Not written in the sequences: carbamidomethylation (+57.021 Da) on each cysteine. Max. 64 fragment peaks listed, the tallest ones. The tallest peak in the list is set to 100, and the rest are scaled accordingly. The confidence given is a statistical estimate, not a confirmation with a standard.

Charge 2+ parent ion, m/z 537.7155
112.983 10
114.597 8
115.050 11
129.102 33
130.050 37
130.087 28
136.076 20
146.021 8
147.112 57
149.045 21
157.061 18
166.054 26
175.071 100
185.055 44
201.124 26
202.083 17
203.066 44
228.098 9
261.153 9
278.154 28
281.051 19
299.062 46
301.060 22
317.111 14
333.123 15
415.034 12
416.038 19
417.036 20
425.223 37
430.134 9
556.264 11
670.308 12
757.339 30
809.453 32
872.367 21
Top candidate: DSDSNMFMK
Certainty: 0.99
Also possible: none in contention
Chemical formula: C43H67N11O17S2
Monoisotopic mass: 1073.4158 Da
Precursor mass error: +0.6 ppm
Bond coverage: 7 of 8
Observed mass: 1073.416 Da
Stretches of unproven order: D1-S2
What each peak is: 129.102 -> y1-H2O | 130.087 -> y1-NH3 | 147.112 -> y1 | 175.071 -> a2 | 185.055 -> b2-H2O | 202.083 -> internal SN | 203.066 -> b2 | 278.154 -> y2 | 317.111 -> internal DSN | 333.123 -> internal SNM | 425.223 -> y3 | 556.264 -> y4 | 670.308 -> y5 | 757.339 -> y6 | 872.367 -> y7

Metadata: The study asks how the CCCH zinc finger protein MD3 controls male gametocyte development in Plasmodium falciparum. Proximity labelling (BioID) of MD3 in gametocytes, followed by mass spectrometry of the biotinylated proteins, was used to map its interaction network. Sample details: organism: Plasmodium falciparum. The digest was prepared with trypsin. Ion dissociation was performed by HCD.